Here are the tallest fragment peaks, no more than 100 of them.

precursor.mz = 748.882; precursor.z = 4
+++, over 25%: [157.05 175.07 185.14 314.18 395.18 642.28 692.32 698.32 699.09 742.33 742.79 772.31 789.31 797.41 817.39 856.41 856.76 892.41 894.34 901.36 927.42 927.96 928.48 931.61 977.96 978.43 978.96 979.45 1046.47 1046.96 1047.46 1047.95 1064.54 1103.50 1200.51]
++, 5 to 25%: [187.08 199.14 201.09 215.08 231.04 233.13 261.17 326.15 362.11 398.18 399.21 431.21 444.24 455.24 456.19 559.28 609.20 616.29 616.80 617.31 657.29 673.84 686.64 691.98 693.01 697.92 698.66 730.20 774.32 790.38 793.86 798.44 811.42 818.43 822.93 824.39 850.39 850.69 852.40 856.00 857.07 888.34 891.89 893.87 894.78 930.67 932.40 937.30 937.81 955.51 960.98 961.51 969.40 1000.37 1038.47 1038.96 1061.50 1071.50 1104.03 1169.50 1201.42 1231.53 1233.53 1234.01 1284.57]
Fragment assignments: 157.05 is a2 or y1-H2O | 175.07 is y1 | 185.14 is b2 | 314.18 is b3 | 444.24 is y3 | 657.29 is b6 | 698.32 is y18+++ | 742.33 is y12++ | 789.31 is y6 | 790.38 is y6 iso1 | 856.41 is y22+++ | 891.89 is y15++ | 901.36 is b8 | 927.96 is y16++ | 978.43 is y17++ | 1038.47 is b9 | 1046.96 is y18++ | 1231.53 is y10
Interpretation: LAEITEMIHTASLVHDDIVDESEIRR (high)
Modified residues: none
Elemental formula: C127H210N36O45S
Intensity explained: 27%
Taxon: Trichodesmium erythraeum
Precursor neutral mass: 2991.499 Da
Stretches of unproven order: L1-A2, T5-E6, M7-I8, S12-V14, H15-D16, D17-D20, E21-E23, I24-R25

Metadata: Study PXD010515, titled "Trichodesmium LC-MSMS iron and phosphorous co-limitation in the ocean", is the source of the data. Sample organism: Trichodesmium erythraeum IMS101. Sample details: strain: IMS101. Proteolysis: trypsin. Note that the instrument was Orbitrap Fusion. Fragment tolerance: 0.5 m/z.